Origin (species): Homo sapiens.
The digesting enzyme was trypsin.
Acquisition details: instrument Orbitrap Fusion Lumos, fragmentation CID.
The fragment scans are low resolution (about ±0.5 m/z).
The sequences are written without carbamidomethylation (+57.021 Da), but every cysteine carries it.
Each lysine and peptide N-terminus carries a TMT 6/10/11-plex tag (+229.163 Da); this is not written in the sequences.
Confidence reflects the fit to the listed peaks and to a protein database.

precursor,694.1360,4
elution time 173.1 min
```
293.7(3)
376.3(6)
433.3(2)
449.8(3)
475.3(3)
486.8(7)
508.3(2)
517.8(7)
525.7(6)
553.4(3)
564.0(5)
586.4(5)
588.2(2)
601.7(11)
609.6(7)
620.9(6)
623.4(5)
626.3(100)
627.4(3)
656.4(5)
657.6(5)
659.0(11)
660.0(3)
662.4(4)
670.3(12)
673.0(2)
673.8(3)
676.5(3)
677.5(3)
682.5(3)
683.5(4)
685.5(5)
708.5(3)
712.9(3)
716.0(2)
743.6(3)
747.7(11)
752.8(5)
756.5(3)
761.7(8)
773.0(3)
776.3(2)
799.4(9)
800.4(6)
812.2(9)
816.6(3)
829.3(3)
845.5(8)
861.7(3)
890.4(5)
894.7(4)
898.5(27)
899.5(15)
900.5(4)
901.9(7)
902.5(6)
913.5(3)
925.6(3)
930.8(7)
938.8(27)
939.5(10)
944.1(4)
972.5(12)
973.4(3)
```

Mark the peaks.
  376.3 y1 +K
  812.2 y11(2+)
  938.8 y14(2+) +PGV
  626.3 y14(3+)
  659.0 y15(3+) +V
  799.4 b5
  898.5 b6 +V
  747.7 y10(2+) or y4
  899.5 b6 iso1

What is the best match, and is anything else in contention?
IEPMVVPGVEFEPM[+15.9949]LIPHHK, probability 0.99

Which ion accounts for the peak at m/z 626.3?
The peak at m/z 626.3 is the ion y14(3+), which here means the last 14 residues (PGVEFEPMLIPHHK), charge 3+.

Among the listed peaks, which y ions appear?
y1, y11, y14 and y15.

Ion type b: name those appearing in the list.
b5 and b6.